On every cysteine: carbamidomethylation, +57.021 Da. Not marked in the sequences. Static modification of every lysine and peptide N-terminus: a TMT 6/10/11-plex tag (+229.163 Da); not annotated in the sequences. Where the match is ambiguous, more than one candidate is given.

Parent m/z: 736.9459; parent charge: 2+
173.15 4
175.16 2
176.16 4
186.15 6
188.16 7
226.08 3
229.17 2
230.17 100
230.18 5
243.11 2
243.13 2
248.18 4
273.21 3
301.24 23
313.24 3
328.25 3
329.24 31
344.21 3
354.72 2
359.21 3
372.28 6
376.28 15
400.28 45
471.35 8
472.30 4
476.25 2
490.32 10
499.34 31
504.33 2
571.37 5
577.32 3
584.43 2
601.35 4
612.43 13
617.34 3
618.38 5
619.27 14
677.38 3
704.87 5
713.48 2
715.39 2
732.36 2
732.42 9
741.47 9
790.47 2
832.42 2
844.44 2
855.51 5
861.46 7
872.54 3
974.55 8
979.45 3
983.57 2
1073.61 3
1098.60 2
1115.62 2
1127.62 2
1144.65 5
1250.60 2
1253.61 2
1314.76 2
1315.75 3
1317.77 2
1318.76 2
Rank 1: VAVLENQNK
Match confidence: 99%
Modified residues: only the fixed ones
Chemical formula: C59[13C]8H115N15[15N]2O19
Monoisotopic mass: 1471.8764 Da
Precursor mass error: +0.6 ppm
Intensity explained: 74%
Backbone bonds with an ion: 8 of 8
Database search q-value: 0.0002
Peak labels: y(1) = 376.28, y(2) = 490.32, y(3) = 618.38, y(4) = 732.42, y(5) = 861.46, y(6) = 974.55, y(7) = 1073.61, y(8) = 1144.65, b(1) = 329.24, b(2) = 400.28, b(3) = 499.34, b(4) = 612.43, b(5) = 741.47, b(6) = 855.51, b(7) = 983.57, y(3)-NH3 = 601.35, y(4)-NH3 = 715.39, y(5)-NH3 = 844.44, y(8)-NH3 = 1127.62, a(1) = 301.24, a(2) = 372.28, a(3) = 471.35, a(4) = 584.43, a(5) = 713.48, int(NQ) = 243.11, int(LE) = 243.13, intact tag = 230.17

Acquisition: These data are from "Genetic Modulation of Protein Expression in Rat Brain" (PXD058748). Source species: Rattus norvegicus. Recorded for this sample: material: whole brain. The enzyme used for digestion was trypsin. Spectra were recorded on Orbitrap Fusion using HCD fragmentation.